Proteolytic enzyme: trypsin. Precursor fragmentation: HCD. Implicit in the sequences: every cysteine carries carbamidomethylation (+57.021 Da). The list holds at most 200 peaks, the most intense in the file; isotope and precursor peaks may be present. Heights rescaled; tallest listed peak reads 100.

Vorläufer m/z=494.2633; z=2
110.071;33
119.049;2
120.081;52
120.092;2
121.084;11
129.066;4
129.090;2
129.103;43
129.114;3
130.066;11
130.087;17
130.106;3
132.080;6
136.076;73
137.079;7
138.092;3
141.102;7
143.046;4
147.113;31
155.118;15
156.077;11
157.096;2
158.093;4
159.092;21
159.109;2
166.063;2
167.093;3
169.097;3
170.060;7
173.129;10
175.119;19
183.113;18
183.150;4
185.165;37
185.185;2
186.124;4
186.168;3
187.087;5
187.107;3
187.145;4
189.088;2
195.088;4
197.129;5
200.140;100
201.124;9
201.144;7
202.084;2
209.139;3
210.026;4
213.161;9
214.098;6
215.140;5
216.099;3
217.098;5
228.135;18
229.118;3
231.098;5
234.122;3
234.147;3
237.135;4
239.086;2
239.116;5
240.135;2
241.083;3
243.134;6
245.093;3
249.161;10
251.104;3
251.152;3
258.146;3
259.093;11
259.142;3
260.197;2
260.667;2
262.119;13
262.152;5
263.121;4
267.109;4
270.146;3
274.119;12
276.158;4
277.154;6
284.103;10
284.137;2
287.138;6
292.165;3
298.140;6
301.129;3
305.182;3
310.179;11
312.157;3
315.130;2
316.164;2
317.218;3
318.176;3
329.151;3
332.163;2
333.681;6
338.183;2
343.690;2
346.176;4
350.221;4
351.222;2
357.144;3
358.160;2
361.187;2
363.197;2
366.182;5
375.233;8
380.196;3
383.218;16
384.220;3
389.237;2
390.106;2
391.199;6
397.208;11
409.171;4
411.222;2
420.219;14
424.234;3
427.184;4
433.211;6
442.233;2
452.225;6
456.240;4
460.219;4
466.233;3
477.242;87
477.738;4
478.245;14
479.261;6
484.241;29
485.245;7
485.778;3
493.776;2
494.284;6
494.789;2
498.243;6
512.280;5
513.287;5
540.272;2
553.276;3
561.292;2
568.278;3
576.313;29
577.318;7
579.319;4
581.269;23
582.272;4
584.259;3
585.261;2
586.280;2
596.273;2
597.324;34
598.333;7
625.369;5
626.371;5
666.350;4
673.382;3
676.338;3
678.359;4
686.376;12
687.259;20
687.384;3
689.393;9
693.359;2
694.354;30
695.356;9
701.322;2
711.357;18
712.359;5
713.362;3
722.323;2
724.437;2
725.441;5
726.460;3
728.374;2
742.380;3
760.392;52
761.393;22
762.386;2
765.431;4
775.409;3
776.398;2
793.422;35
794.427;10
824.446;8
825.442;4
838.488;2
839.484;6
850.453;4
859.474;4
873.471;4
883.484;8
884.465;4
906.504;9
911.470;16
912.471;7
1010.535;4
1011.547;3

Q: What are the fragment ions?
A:
- 200.140: a2
- 136.076: imm. Y
- 760.392: y6
- 129.103: y1-H2O
- 597.324: y5
- 147.113: y1
- 484.241: y4
- 761.393: y6 isotope
- 228.135: b2
- 130.087: y1-NH3
- 397.208: y3
- 310.179: y2
- 598.333: y5 isotope
- 485.245: y4 isotope
- 137.079: imm. Y isotope
- 201.144: a2 isotope
- 391.199: b3
- 579.319: y5-H2O
- 873.471: y7
- 678.359: b6
- 466.233: y4-H2O
- 742.380: y6-H2O
- 292.165: y2-H2O
- 363.197: a3

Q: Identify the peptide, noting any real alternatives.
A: NLYLSSYK (confidence 99%)

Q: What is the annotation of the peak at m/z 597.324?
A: The peak at m/z 597.324 is assigned to y5, which represents the last 5 residues (LSSYK), charge 1+.